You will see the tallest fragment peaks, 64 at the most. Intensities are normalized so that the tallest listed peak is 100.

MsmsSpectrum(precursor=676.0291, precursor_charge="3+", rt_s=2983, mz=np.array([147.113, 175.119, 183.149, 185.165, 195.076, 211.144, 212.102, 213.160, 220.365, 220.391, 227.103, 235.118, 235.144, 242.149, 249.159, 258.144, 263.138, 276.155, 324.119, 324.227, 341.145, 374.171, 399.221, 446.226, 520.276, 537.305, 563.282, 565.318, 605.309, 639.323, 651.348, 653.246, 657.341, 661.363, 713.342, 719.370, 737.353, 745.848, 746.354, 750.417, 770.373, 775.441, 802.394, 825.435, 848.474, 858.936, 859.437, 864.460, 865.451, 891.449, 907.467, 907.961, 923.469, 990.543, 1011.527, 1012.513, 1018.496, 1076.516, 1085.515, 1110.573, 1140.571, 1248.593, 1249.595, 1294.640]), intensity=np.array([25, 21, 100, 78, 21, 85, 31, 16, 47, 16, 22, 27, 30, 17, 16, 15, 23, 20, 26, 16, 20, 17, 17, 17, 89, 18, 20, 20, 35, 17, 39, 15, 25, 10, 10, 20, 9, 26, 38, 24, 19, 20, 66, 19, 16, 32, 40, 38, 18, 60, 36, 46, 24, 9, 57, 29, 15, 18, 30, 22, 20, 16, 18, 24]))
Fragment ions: 147.113 (y1), 185.165 (a2), 213.160 (b2), 258.144 (y2-H2O), 276.155 (y2), 324.227 (PLL internal), 374.171 (PFE internal), 446.226 (y7++), 520.276 (y4), 605.309 (y15+++), 639.323 (y5-H2O), 657.341 (y5), 745.848 (y12++), 746.354 (y12++ M+1), 802.394 (y13++), 858.936 (y14++), 859.437 (y14++ M+1), 891.449 (y7), 907.467 (y15++), 907.961 (y15++ M+1), 1248.593 (y10), 1249.595 (y10 M+1)
Leading candidate: LVPLLNQYGHPHHPFEK [0.99]
Theoretical neutral mass: 2025.0585 Da; Mass error: +3.5 ppm; Matched intensity: 41%; From protein: Aldo-keto reductase 1B (Ar1, M9PF61); Residues: 331-347; Taxon: Drosophila melanogaster

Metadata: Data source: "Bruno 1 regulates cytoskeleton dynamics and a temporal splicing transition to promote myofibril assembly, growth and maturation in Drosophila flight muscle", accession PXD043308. The biological source of the sample is Drosophila melanogaster. Experimental condition: material: flight muscle. Proteins were proteolysed with trypsin. Precursors were fragmented using HCD; instrument: Q Exactive HF.